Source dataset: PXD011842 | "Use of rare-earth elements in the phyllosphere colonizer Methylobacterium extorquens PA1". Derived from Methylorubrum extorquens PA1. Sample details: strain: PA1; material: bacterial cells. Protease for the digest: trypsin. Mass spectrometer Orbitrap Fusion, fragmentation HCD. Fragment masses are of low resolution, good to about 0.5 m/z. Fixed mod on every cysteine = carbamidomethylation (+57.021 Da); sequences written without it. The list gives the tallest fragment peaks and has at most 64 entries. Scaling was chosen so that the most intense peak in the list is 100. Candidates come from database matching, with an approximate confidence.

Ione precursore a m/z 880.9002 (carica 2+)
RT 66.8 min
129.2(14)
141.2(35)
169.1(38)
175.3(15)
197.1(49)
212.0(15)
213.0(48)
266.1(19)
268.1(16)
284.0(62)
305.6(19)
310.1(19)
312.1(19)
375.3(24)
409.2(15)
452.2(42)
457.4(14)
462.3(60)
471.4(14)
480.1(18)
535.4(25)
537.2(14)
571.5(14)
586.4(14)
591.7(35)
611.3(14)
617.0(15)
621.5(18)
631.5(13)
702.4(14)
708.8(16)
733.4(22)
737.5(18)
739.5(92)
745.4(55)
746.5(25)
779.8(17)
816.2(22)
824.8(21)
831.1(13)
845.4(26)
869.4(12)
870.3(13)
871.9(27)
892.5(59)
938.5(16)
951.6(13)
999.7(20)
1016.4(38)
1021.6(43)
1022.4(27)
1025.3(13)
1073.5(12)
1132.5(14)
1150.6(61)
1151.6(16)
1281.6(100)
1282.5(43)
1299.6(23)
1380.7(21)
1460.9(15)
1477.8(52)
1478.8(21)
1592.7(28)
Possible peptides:
* APDPVMEEFPADSPMK [0.99]
PTMs: none; Monoisotopic mass: 1759.7797 Da; Mass error: +3.5 ppm; Cleavages seen: 11 of 15; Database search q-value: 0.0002; From protein: Pyruvate dehydrogenase E1 component subunit beta (pdhB, A0A2N9AQK6); Precursor neutral mass: 1759.786 Da
Peak annotations:
- y3 +PMK, 375.3
- y4 +S, 462.3
- y7 +PAD, 745.4
- y8 +F, 892.5
- y9 +E, 1021.6
- y10 +E, 1150.6
- y11 +M, 1281.6
- y12 +V, 1380.7
- y13 +P, 1477.8
- y13++, 739.5
- y14 +D, 1592.7
- y15++ +P, 845.4
- b2 +AP, 169.1
- b3 +D, 284.0
- b6 +PVM, 611.3
- b8 +EE, 869.4
- b9 +F, 1016.4
- b12 +PAD, 1299.6
- y1-H2O, 129.2
- y10-H2O, 1132.5
- b3-H2O, 266.1
- a2, 141.2
- precursor-H2O++, 871.9
- y7 13C, 746.5
- y9 13C, 1022.4
- y10 13C, 1151.6
- y11 13C, 1282.5
- y13 13C, 1478.8